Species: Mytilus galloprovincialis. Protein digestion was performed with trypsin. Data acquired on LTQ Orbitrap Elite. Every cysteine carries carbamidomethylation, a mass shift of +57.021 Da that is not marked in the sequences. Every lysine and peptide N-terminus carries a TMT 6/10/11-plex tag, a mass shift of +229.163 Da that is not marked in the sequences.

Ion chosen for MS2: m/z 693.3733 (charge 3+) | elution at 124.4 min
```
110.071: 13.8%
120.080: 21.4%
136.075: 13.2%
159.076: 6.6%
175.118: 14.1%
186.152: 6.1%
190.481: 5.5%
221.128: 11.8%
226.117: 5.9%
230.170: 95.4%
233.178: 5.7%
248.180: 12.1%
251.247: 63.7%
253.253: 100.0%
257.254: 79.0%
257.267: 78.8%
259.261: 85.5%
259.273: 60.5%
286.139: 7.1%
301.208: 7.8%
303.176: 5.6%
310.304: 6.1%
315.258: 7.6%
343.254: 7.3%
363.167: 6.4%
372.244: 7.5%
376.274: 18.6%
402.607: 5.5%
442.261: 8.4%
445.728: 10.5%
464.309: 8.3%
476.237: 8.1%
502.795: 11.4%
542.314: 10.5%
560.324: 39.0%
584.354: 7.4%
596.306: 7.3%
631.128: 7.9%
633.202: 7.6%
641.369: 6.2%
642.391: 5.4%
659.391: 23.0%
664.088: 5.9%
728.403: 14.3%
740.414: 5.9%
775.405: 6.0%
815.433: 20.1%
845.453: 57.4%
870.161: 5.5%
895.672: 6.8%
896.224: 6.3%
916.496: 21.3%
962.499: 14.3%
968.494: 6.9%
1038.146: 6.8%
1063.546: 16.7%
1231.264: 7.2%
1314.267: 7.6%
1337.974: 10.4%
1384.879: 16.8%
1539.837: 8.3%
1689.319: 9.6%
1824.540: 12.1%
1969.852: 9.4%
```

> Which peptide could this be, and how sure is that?
AASTVADAVTFSSGPAIQR (near certain, 99%)

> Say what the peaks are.
- 230.170: cleaved tag
- 845.453: b_7
- 560.324: b_4
- 659.391: b_5
- 120.080: imm. F
- 916.496: b_8
- 815.433: y_8
- 1063.546: y_10
- 728.403: y_7
- 962.499: y_9
- 175.118: y_1
- 542.314: b_4-H2O
- 301.208: b_1
- 372.244: b_2
- 584.354: y_5
- 286.139: VAD internal
- 641.369: y_6
- 226.117: GPA internal
- 303.176: y_2

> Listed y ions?
y1, y2, y5, y6, y7, y8, y9 and y10.

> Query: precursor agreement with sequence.
Calculated m/z 693.3742 implies an error of -1.3 ppm.

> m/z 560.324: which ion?
The annotation at m/z 560.324 is b_4, which stands for the first 4 residues (AAST), charge 1+.

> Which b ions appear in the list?
b1, b2, b4, b5, b7 and b8.